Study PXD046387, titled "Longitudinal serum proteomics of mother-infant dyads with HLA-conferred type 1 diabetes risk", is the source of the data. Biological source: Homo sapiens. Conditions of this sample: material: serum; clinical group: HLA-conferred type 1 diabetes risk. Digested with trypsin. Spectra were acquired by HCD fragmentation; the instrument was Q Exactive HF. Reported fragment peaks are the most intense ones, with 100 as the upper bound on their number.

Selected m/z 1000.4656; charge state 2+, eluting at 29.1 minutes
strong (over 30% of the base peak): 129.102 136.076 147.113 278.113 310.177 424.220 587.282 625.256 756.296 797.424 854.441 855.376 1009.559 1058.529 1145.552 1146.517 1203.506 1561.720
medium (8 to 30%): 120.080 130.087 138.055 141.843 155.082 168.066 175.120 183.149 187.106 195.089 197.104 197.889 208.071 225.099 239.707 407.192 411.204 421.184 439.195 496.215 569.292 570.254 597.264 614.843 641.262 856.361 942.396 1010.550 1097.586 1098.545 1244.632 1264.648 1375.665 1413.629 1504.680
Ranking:
#1 DVSHGEMVSGFGPIYNYK: 0.99
PTMs: none | Monoisotopic mass: 1998.9146 Da | Precursor mass error: +1.0 ppm | Cleavages seen: 12 of 17 | Organism: Homo sapiens | Termini: one end was not made by the enzyme | Stretches of unproven order: D1-H4, G10-F11, P13-I14
Assignments: 147.113 -> y1 | 310.177 -> y2 | 424.220 -> y3 | 587.282 -> y4 | 797.424 -> y6 | 854.441 -> y7 | 1058.529 -> y9 | 1145.552 -> y10 | 1244.632 -> y11 | 1375.665 -> y12 | 1561.720 -> y14 | 439.195 -> b4 | 496.215 -> b5 | 625.256 -> b6 | 756.296 -> b7 | 855.376 -> b8 | 942.396 -> b9 | 1203.506 -> b12 | 1413.629 -> b14 | 129.102 -> y1-H2O | 130.087 -> y1-NH3 | 407.192 -> y3-NH3 | 570.254 -> y4-NH3 | 421.184 -> b4-H2O | 187.106 -> a2 | 597.264 -> a6 | 155.082 -> internal GP | 195.089 -> internal HG | 197.104 -> internal SH-CO | 225.099 -> internal SH | 278.113 -> internal YN | 120.080 -> imm F | 136.076 -> imm Y